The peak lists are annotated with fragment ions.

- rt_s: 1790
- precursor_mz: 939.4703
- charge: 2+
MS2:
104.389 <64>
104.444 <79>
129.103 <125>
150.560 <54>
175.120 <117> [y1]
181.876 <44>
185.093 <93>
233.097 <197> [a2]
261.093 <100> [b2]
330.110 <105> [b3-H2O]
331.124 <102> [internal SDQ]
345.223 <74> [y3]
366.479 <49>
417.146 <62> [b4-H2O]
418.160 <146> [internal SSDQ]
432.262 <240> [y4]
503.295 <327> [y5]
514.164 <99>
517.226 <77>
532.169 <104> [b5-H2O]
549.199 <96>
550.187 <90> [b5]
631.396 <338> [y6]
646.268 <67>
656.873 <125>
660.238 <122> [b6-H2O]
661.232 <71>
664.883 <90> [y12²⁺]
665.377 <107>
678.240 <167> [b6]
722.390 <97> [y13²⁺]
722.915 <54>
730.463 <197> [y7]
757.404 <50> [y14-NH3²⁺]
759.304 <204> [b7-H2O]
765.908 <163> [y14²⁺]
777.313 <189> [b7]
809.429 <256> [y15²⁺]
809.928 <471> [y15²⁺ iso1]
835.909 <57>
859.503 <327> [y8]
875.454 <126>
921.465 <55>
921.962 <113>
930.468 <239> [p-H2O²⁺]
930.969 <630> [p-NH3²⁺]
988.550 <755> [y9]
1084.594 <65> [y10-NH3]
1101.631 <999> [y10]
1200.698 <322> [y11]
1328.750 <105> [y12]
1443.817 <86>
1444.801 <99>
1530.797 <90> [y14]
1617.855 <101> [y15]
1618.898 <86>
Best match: EMSSDQVIEEVKASGLR
Match probability: 0.99
Calculated monoisotopic mass: 1876.9200 Da | Error: +3.2 ppm | Share of listed intensity explained: 81% | Backbone bonds with an ion: 14 of 16 | From protein: NADH:ubiquinone reductase (H+-translocating) (DEACI_0615, A0A8S0WF70)

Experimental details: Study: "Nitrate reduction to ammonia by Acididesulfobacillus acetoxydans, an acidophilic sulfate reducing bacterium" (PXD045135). Species of origin: Acididesulfobacillus acetoxydans. Experimental condition: strain: DSM 29876; material: cells; medium: anoxic basal medium with glycerol and yeast extract; time: mid-exponential phase; treatment: sulfate as electron acceptor (20 mM sulfate). Digestion: trypsin. Setup: Orbitrap Exploris 480, HCD.